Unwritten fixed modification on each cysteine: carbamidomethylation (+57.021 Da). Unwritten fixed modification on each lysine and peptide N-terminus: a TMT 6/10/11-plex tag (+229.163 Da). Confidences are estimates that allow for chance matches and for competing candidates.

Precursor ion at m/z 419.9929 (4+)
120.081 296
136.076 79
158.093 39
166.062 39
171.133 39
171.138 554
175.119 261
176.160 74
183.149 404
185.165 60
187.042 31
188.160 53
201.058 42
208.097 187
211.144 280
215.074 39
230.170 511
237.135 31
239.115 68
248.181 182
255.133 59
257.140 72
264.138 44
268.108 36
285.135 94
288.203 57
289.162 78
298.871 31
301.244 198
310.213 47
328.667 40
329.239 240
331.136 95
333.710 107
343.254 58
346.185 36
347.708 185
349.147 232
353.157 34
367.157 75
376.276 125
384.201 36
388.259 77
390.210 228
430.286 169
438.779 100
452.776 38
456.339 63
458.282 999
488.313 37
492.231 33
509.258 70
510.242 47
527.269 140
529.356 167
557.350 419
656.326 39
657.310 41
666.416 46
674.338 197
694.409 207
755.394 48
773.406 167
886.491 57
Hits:
1. VEVHPLVFHTNR - 0.99
Modifications: only the fixed ones
Calculated mass: 1675.9361 Da
Intensity explained: 71%
Cleavages seen: 11 of 11
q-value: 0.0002
Species: Mus musculus
Neutral mass: 1675.942 Da
What each peak is: 120.081 (F immonium) | 158.093 (y1-NH3) | 175.119 (y1) | 183.149 (internal PL-CO) | 211.144 (internal PL) | 230.170 (tag ion) | 237.135 (internal VH) | 239.115 (internal HT) | 255.133 (y4-H2O^2+) | 257.140 (internal FH-CO) | 264.138 (y4^2+) | 285.135 (internal FH) | 289.162 (y2) | 301.244 (a1) | 310.213 (internal PLV) | 328.667 (y5-H2O^2+) | 329.239 (b1) | 347.708 (b4^2+) | 353.157 (internal HTN) | 384.201 (internal VFH) | 390.210 (y3) | 430.286 (a2) | 452.776 (b6^2+) | 458.282 (b2) | 509.258 (y4-H2O) | 510.242 (y4-NH3) | 527.269 (y4) | 529.356 (a3) | 557.350 (b3) | 656.326 (y5-H2O) | 657.310 (y5-NH3) | 666.416 (a4) | 674.338 (y5) | 694.409 (b4) | 755.394 (y6-H2O) | 773.406 (y6) | 886.491 (y7)

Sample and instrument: Sample organism: Mus musculus. Sample details: material: spinal cord, Triton X-100 insoluble fraction; extract: 0.5% Triton X-100 insoluble fraction. enzyme=trypsin. The instrument in this experiment was Orbitrap Fusion Lumos.